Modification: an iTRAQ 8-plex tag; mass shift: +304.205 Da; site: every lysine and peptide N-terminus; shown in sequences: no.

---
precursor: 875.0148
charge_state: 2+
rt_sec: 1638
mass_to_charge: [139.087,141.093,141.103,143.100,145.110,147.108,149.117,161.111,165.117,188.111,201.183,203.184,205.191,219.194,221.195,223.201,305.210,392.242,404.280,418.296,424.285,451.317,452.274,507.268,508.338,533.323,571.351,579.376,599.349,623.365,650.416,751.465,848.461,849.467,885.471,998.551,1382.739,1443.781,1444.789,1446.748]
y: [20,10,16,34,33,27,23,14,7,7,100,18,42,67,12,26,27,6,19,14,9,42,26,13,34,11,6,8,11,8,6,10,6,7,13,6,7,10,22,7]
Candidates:
* FFTGQITAAGK, probability 0.99
Mods: only the fixed ones | Matched intensity: 25% | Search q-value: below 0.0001 | Precursor neutral mass: 1748.015 Da | Stretches of unproven order: T3-Q5
Assignments: 305.210 (intact tag), 424.285 (a1), 451.317 (y1), 452.274 (b1), 508.338 (y2), 571.351 (a2), 579.376 (y3), 599.349 (b2), 650.416 (y4), 751.465 (y5), 885.471 (b5), 998.551 (b6)

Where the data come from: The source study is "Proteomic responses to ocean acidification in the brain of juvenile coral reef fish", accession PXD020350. The sample was obtained from Acanthochromis polyacanthus. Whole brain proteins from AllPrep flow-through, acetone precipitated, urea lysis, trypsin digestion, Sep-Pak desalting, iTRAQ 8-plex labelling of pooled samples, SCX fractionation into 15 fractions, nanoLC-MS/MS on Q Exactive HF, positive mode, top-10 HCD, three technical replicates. Digestion of the proteins employed trypsin. Data acquired on Q Exactive HF.